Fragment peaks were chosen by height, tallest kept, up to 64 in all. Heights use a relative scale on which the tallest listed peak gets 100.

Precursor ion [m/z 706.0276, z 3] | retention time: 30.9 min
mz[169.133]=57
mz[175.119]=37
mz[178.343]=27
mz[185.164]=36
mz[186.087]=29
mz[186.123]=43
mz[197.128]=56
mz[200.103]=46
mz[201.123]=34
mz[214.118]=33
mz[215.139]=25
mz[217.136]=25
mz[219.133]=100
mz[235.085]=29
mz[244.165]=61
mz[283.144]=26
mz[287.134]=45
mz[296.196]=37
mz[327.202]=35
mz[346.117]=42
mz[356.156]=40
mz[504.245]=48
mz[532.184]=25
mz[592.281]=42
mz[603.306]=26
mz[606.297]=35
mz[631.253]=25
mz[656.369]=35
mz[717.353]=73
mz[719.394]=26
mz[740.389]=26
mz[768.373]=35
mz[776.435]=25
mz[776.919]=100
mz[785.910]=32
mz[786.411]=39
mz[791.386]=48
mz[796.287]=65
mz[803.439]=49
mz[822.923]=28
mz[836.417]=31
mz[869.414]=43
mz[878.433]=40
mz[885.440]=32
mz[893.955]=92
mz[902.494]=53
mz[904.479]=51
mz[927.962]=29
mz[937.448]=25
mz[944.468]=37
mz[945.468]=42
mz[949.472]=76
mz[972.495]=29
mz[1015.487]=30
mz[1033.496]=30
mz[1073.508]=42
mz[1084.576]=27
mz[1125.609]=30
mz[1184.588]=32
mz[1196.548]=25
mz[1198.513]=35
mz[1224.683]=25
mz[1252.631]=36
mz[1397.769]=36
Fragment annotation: y2 219.133 | b2 200.103 | b3 287.134 | b16²⁺ 776.919 | b18²⁺ 885.440 | b19²⁺ 949.472 | y2-H2O 201.123 | b4-H2O 356.156 | int. PVV 296.196 | int. KPT 327.202 | int. C(cam)GQ 346.117
Matches:
1) (carb)-VGSSSGKPTKPVVVADC(cam)GQLS	0.35
2) other	0.65
Neutral mass: 2115.061 Da

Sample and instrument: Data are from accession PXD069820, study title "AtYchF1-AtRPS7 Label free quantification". Source species: Arabidopsis thaliana. Proteolytic enzyme: trypsin. Fragmentation was carried out by HCD, with Orbitrap Fusion Lumos as the instrument.